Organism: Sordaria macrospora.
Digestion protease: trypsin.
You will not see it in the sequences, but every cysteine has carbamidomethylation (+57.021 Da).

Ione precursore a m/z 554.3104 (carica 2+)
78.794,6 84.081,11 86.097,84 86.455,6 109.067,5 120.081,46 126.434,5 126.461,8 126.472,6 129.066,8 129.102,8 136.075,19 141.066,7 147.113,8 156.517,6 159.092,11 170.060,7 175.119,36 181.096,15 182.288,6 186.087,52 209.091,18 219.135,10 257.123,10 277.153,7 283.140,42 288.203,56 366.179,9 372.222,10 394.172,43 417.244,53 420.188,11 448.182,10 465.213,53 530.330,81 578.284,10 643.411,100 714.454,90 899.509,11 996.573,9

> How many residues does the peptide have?
Length: 10 residues.

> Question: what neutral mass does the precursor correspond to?
Computed: 1106.606 Da. Method: (m/z − 1.00728) × 2.

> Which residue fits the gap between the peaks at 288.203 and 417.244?
That is a gap of 129.041, so it matches glutamate (E) (residue mass 129.043).

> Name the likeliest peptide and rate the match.
[-17.0265]-QPGQALLELR (99%)

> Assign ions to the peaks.
86.097 → imm. L/I
175.119 → y1
181.096 → a2
186.087 → GQ internal
209.091 → b2
257.123 → GQA internal
283.140 → PGQ internal
288.203 → y2
366.179 → a4
394.172 → b4
417.244 → y3
448.182 → b5-NH3
465.213 → b5
530.330 → y4
578.284 → b6
643.411 → y5
714.454 → y6
996.573 → y9

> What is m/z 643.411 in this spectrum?
That peak, m/z 643.411, is y5: the last 5 residues (LLELR), charge 1+.

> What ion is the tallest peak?
m/z: 643.411 | Ion: y5 | Description: the last 5 residues (LLELR), charge 1+

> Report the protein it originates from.
Uncharacterized protein (SMACR_07427, A0A8S8ZP71), residues 491 to 500.